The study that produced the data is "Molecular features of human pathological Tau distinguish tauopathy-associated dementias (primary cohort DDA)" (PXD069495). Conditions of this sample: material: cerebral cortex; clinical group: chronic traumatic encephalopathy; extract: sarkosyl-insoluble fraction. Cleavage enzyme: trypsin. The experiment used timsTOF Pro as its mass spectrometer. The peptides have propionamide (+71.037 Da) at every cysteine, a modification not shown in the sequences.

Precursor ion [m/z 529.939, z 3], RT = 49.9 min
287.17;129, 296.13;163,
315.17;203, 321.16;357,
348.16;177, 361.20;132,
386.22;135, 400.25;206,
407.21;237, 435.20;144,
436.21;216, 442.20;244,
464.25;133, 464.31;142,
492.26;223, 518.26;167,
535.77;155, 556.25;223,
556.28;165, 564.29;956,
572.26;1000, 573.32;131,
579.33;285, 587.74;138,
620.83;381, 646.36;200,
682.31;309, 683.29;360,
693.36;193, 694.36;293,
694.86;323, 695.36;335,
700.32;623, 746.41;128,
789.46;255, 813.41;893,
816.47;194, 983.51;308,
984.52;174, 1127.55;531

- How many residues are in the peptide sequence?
  Number of residues: 14.

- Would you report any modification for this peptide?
  No modifications to list.

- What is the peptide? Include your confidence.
  1. AEFLGSGLLQHNCK | 0.99

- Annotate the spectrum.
  y2 +CK = 321.16 | y3 +N = 435.20 | y4 +H = 572.26 | y5 +Q = 700.32 | y6 +L = 813.41 | y6++ = 407.21 | y8 +GL = 983.51 | y8++ = 492.26 | y9++ +S = 535.77 | y10 +G = 1127.55 | y10++ = 564.29 | y11++ +L = 620.83 | y12++ +F = 694.36 | b3 +AEF = 348.16 | b5 +LG = 518.26 | y5-NH3 = 683.29 | LGSG internal = 315.17 | y12++ iso1 = 694.86 | y12++ iso2 = 695.36

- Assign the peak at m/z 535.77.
  At m/z 535.77 the ion is y9++, which denotes the last 9 residues (SGLLQHNCK), charge 2+.

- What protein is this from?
  Long-chain-fatty-acid--CoA ligase 6 (ACSL6, Q9UKU0), residues 130 to 143.

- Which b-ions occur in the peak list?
  b3 and b5.

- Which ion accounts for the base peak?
  mz=572.26; ion=y4; description=the last 4 residues (HNCK), charge 1+